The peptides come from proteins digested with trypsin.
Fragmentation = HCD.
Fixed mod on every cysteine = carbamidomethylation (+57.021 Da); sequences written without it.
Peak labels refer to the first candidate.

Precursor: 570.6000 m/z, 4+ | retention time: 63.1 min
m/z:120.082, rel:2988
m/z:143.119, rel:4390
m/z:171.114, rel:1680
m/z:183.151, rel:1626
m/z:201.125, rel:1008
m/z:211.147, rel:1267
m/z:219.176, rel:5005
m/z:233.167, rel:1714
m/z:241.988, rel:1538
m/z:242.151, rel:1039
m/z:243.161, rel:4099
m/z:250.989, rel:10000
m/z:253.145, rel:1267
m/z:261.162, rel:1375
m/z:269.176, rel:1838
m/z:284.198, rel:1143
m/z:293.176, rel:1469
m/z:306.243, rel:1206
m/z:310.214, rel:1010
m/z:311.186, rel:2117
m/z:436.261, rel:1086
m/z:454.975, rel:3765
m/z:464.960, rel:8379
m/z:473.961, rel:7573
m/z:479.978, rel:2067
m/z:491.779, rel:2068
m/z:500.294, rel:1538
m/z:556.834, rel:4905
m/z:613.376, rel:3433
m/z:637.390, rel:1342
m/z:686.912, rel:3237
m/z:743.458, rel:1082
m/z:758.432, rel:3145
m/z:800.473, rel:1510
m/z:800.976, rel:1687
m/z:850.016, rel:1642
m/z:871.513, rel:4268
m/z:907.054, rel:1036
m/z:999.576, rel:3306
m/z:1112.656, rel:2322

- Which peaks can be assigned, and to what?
  imm(F) 120.082; a2 143.119; b2 171.114; internal PL-28 183.151; internal LS 201.125; internal PL 211.147; internal LF-28 233.167; internal LQ 242.151; internal LF 261.162; b3 284.198; internal PLV 310.214; y7^2 436.261; y8-17^2 491.779; y8^2 500.294; y9^2 556.834; y10^2 613.376; y11^2 686.912; y12^2 743.458; y6 758.432; y13^2 800.473; y13^2 M+1 800.976; y14^2 850.016; y7 871.513; y8 999.576; y9 1112.656

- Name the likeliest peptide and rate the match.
  GLLSPLVNLFILQLNNNKIR
Probability: 0.99

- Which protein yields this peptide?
  Chondroadherin (CHAD, O15335), residues 141 to 160.

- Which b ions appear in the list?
  b2 and b3.